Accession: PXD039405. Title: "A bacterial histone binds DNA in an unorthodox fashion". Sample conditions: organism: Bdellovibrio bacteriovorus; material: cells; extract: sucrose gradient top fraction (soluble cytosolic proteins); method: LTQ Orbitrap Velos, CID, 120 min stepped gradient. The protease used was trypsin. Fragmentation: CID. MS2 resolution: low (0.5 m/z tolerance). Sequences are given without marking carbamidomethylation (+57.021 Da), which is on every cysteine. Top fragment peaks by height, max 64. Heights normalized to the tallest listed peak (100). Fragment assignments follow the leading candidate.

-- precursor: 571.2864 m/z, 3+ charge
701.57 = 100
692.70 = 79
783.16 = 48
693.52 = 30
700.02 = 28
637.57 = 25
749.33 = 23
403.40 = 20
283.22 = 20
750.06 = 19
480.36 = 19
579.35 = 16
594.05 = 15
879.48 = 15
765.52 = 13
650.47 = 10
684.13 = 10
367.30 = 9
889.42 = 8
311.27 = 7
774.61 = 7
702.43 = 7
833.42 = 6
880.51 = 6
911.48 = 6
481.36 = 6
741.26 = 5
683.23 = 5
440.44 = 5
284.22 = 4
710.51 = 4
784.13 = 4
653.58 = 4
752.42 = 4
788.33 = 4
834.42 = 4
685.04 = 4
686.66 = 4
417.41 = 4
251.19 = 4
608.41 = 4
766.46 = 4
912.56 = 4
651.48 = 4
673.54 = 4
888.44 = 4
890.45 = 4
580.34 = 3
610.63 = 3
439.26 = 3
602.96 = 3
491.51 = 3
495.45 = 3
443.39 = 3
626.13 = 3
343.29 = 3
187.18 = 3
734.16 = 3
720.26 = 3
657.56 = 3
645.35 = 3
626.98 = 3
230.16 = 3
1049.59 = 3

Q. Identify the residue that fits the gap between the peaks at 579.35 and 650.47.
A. The gap amounts to 71.12; the matching residue is alanine (A) at residue mass 71.04.

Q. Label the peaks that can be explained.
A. 367.30 y3+, 480.36 y4+, 579.35 y5+, 650.47 y6+, 765.52 y7+, 879.48 y8+, 440.44 y8++, 1049.59 y10+, 594.05 y11++, 637.57 y12++, 701.57 y13++, 783.16 y14++, 311.27 b2+, 439.26 b3+, 833.42 b7+, 417.41 b7++, 673.54 b12++, 645.35 b5-H2O+, 283.22 a2+, 692.70 y13-H2O++ or b13-H2O++, 481.36 y4+ isotope, 580.34 y5+ isotope, 651.48 y6+ isotope, 766.46 y7+ isotope, 834.42 b7+ isotope, 880.51 y8+ isotope

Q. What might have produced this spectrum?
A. FYQSHGINDAVLGYK
ID confidence: 99%
Also possible: none found

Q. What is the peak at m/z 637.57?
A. Identity of m/z 637.57: y12++ - the last 12 residues (SHGINDAVLGYK), charge 2+.